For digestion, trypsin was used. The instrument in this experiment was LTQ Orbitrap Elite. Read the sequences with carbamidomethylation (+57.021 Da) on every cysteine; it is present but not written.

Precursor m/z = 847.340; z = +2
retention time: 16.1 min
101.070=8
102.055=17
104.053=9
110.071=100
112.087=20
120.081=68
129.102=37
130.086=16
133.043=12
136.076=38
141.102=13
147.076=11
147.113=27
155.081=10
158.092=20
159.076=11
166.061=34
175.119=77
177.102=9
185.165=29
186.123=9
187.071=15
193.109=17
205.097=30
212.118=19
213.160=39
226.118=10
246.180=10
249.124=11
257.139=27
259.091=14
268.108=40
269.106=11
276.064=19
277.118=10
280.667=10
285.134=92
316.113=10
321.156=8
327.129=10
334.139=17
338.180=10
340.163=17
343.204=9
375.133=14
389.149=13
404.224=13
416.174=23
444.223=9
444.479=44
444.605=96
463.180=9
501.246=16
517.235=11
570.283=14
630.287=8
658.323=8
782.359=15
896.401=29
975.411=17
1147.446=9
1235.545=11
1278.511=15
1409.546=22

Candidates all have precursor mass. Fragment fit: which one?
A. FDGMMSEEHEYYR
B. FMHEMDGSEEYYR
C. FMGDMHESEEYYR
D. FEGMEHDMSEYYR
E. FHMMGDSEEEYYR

Option E, FHMMGDSEEEYYR.

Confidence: 99%
Annotation: 175.119: y1, 338.180: y2, 501.246: y3, 630.287: y4, 975.411: y7, 1147.446: y9, 1278.511: y10, 1409.546: y11, 285.134: b2, 416.174: b3, 158.092: y1-NH3, 321.156: y2-NH3, 257.139: a2, 102.055: immonium E, 104.053: immonium M, 110.071: immonium H, 112.087: immonium R-NH3, 120.081: immonium F, 136.076: immonium Y